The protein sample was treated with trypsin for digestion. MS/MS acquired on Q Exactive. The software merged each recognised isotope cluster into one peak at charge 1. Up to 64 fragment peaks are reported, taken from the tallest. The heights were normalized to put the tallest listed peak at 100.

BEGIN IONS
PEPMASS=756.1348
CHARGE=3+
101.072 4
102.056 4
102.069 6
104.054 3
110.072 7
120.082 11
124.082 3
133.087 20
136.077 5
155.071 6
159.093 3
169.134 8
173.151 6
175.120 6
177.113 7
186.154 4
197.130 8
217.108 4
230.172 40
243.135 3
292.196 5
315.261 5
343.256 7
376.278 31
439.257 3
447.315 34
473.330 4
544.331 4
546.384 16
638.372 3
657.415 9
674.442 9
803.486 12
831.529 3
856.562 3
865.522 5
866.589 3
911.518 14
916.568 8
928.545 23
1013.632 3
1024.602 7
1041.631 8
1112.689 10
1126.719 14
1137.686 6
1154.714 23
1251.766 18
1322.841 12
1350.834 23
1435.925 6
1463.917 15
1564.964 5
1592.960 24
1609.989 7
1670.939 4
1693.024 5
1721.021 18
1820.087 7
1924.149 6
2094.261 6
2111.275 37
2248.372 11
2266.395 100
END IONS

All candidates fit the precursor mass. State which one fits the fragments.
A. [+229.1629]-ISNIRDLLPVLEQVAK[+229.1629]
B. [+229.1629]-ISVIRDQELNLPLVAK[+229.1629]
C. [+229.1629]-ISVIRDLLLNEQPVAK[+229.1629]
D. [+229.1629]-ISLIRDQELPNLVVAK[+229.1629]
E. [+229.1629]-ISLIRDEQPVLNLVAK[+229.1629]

Pick A, [+229.1629]-ISNIRDLLPVLEQVAK[+229.1629].

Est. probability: 99%
Fragment matches: 101.07 = immonium Q; 102.06 = immonium E; 169.13 = internal PV-CO; 197.13 = internal PV; 230.17 = intact tag; 243.14 = internal LE; 315.26 = a1; 343.26 = b1; 376.28 = y1; 439.26 = internal DLLP; 447.32 = y2; 544.33 = b3; 546.38 = y3; 657.42 = b4; 674.44 = y4; 803.49 = y5; 911.52 = b6-NH3; 916.57 = y6; 928.55 = b6; 1013.63 = a7; 1024.60 = b7-NH3; 1041.63 = b7; 1112.69 = y8; 1126.72 = a8; 1137.69 = b8-NH3; 1154.71 = b8; 1251.77 = b9; 1322.84 = a10; 1350.83 = b10; 1435.93 = a11; 1463.92 = b11; 1564.96 = a12; 1592.96 = b12; 1609.99 = y12; 1693.02 = a13; 1721.02 = b13; 1820.09 = b14; 1924.15 = y15; 2266.40 = p